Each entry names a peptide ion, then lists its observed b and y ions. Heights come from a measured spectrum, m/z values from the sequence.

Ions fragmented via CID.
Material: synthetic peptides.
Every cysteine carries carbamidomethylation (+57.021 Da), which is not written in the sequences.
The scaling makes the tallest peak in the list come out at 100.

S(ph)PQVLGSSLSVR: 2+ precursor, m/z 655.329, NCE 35
265.058|2.0 <b2>
274.187|12.0 <y2>
361.219|18.0 <y3>
393.117|18.0 <b3>
409.740|10.0 <y8^2>
474.303|16.0 <y4>
492.185|48.0 <b4>
523.304|15.0 <y10^2>
561.336|16.0 <y5>
571.830|2.0 <y11^2>
605.269|19.0 <b5>
648.367|15.0 <y6>
662.291|2.0 <b6>
705.389|77.0 <y7>
749.323|3.0 <b7>
818.473|100.0 <y8>
836.355|1.0 <b8>
917.541|20.0 <y9>
949.439|2.0 <b9>
1036.471|1.0 <b10>
1045.600|2.0 <y10>
1135.539|3.0 <b11>

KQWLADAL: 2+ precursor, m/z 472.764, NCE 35
203.139|14.0 <y2>
257.161|7.0 <b2>
314.184|2.0 <b5^2>
318.166|24.0 <y3>
371.698|4.0 <b6^2>
389.203|19.0 <y4>
407.216|62.0 <b7^2>
443.240|15.0 <b3>
502.287|12.0 <y5>
556.324|38.0 <b4>
627.361|57.0 <b5>
688.366|14.0 <y6>
742.388|34.0 <b6>
813.425|100.0 <b7>
816.425|1.0 <y7>

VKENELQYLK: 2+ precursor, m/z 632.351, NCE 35
228.171|13.0 <b2>
260.197|6.0 <y2>
357.213|12.0 <b3>
423.260|20.0 <y3>
454.248|2.0 <y7^2>
471.256|2.0 <b4>
502.756|2.0 <b8^2>
551.319|14.0 <y4>
582.817|60.0 <y9^2>
600.299|8.0 <b5>
664.403|22.0 <y5>
713.383|7.0 <b6>
793.445|9.0 <y6>
841.441|11.0 <b7>
907.488|33.0 <y7>
1004.505|11.0 <b8>
1036.531|100.0 <y8>
1117.589|17.0 <b9>
1164.626|1.0 <y9>

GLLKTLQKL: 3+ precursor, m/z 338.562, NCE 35
171.113|9.0 <b2>
365.745|5.0 <y6^2>
388.255|1.0 <y3>
422.287|100.0 <y7^2>

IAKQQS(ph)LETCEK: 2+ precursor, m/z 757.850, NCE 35
276.155|6.0 <y2>
313.223|11.0 <b3>
368.673|1.0 <b6^2>
425.215|3.0 <b7^2>
436.186|17.0 <y3>
441.282|27.0 <b4>
473.683|2.0 <y7^2>
489.736|2.0 <b8^2>
537.234|57.0 <y4>
540.260|2.0 <b9^2>
569.341|20.0 <b5>
601.742|3.0 <y9^2>
620.276|5.0 <b10^2>
666.276|100.0 <y5>
684.797|6.0 <b11^2>
701.308|21.0 <y11^2>
736.339|5.0 <b6>
779.360|26.0 <y6>
849.423|16.0 <b7>
946.359|25.0 <y7>
978.466|15.0 <b8>
1074.417|3.0 <y8>
1079.513|5.0 <b9>
1202.476|1.0 <y9>
1239.544|3.0 <b10>
1330.571|2.0 <y10>
1368.587|8.0 <b11>

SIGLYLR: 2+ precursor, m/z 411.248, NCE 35
201.123|28.0 <b2>
258.145|2.0 <b3>
288.203|2.0 <y2>
367.732|2.0 <y6^2>
371.229|8.0 <b4>
451.266|13.0 <y3>
564.350|2.0 <y4>
621.372|100.0 <y5>